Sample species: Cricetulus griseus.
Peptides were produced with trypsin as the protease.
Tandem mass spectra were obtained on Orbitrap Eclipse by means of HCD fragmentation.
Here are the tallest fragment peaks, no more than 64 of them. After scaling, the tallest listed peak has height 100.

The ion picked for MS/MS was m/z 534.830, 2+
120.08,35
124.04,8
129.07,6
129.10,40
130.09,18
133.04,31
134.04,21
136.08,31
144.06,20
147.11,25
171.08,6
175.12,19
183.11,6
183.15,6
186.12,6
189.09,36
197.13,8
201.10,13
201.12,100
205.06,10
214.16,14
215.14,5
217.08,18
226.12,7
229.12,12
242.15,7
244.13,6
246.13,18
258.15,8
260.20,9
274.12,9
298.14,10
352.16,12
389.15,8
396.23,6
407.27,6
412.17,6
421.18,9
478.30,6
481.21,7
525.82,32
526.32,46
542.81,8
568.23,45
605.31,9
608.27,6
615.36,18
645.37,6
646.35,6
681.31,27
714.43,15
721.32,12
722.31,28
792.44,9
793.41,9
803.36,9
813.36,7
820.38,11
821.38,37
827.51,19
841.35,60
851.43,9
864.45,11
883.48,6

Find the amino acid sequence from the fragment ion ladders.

The neutral mass of the precursor (m/z 534.830, 2+) is 1067.645 Da.

y series read C-terminus first; origin at water plus a proton (19.018):
y1 147.11: +128.09 = K
y2 260.20: +113.09 = L/I
y3 407.27: +147.07 = F
y4 478.30: +71.03 = A
y5 615.36: +137.06 = H
y6 714.43: +99.07 = V
y7 827.51: +113.08 = L/I
Remaining mass between the last y ion and MH+: 241.14 = maybe L/I + Q; order not shown

These steps get as far as [gap 241.14]LVHAFLK, leaving the gaps open. L = Leu or Ile.

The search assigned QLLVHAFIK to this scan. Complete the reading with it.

QL weighs 241.143, for the gap of 241.14.
Calculated mass 1067.649 Da; observed 1067.645 Da.

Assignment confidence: 99%
Annotated peaks:
- y1, 147.11
- y2, 260.20
- y3, 407.27
- y4, 478.30
- y5, 615.36
- y6, 714.43
- y7, 827.51
- b2, 242.15
- y1-18, 129.10
- y1-17, 130.09
- b6-17, 645.37
- b7-17, 792.44
- b7-18(2+), 396.23
- a2, 214.16
- p-18(2+), 525.82
- p-17(2+), 526.32
- imm(F), 120.08